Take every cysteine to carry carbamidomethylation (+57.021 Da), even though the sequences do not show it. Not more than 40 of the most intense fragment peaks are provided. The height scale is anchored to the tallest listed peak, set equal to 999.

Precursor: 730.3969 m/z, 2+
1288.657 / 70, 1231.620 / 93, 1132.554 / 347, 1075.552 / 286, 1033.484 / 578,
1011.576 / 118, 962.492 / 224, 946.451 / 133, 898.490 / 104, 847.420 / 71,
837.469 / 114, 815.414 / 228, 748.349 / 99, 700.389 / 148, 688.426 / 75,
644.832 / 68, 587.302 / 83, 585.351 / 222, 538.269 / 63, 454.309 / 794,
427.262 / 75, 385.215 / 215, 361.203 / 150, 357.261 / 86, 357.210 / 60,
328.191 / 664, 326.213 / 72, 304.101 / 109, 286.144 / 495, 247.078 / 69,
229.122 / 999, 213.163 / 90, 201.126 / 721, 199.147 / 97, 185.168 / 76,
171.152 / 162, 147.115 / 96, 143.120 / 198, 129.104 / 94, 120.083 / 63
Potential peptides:
- GDLVLFDLGVM[+15.9949]HK | 99%
Molecular formula: C66H106N16O19S; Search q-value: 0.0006; Protein: Aminopeptidase P family protein (ykvY, A0A1D2LE84); Measured neutral mass: 1458.779 Da; Order not fixed by the main ion series: G1-L3, G9-H12
What each peak is:
286.144 → b3+
815.414 → y7+
962.492 → y8+
385.215 → b4+
700.389 → y6+
1011.576 → b10-H2O+
898.490 → y8-CH4SO+
147.115 → y1+
129.104 → y1-H2O+
587.302 → y5+
120.083 → F immonium
Probably co-isolated: DIVVSMDDMPPLK (2+), giving b2+ 229.122, b3+ 328.191, b4+ 427.262, y4+ 454.309, y5+ 585.351, y8+ 946.451, y9+ 1033.484, y10+ 1132.554, y11+ 1231.620

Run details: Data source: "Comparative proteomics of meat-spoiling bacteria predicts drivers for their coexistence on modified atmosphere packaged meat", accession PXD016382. Recorded for this sample: material: bacterial cells; medium: meat simulation medium; time: exponential growth phase. The protease used was trypsin. Instrument: Q Exactive HF-X, HCD.